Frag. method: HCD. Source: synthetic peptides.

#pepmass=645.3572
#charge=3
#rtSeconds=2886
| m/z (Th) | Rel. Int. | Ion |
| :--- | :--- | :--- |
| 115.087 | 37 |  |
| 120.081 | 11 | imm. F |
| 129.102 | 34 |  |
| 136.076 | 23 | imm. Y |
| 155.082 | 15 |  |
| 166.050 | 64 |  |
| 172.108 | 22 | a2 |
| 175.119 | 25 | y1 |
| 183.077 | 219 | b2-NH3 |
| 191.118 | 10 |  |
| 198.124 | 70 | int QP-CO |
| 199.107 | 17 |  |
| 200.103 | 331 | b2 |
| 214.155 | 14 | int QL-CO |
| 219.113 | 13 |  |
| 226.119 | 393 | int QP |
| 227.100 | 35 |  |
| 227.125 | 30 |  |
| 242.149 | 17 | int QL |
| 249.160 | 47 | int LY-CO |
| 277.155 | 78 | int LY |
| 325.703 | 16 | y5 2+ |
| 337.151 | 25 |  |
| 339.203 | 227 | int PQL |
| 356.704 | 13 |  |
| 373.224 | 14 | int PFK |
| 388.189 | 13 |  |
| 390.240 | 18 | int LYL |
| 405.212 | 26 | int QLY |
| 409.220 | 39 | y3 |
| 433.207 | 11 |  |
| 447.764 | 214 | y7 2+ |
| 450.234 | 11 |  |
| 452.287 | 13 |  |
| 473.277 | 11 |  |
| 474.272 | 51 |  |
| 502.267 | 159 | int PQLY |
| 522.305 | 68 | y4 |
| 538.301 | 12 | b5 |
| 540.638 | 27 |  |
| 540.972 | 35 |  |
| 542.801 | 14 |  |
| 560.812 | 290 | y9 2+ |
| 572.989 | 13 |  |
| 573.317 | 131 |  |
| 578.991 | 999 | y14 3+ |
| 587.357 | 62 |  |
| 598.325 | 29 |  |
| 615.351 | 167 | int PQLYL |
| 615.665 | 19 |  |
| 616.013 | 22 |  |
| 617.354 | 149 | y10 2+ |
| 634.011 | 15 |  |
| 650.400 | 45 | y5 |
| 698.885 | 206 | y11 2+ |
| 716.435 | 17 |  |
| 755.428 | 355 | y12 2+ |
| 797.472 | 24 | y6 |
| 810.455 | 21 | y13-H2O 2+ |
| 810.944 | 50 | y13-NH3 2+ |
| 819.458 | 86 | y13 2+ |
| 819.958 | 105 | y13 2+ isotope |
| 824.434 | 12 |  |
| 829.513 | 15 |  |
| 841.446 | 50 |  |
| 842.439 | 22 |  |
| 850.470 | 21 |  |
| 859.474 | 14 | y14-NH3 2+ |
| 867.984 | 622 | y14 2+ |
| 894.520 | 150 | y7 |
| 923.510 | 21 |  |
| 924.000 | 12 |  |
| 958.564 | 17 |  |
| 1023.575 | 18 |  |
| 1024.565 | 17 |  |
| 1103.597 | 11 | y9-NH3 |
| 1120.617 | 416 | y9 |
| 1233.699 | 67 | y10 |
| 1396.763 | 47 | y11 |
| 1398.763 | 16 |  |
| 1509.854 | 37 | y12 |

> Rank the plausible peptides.
AQPQLYLPEPFKIAYR (99%)